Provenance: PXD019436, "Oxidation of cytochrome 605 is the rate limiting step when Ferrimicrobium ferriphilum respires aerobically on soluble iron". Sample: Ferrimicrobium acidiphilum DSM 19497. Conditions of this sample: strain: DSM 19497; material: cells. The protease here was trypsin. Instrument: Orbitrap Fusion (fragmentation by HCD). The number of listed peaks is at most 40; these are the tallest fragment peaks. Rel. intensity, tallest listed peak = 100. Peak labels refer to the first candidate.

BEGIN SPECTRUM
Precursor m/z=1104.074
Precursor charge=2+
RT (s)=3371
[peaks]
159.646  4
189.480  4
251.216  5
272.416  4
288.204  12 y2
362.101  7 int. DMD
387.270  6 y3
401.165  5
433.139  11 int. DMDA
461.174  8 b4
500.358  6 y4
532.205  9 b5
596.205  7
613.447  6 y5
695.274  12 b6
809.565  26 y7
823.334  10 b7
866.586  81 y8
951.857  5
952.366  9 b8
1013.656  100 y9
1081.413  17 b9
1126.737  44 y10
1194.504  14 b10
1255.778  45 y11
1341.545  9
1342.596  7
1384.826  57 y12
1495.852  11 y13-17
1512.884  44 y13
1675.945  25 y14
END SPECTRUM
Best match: VDMDAYQEEIFGPVLLVLR
ID confidence: 0.99
Modified residues: none | Formula: C101H159N23O30S | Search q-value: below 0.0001 | Organism: Ferrimicrobium acidiphilum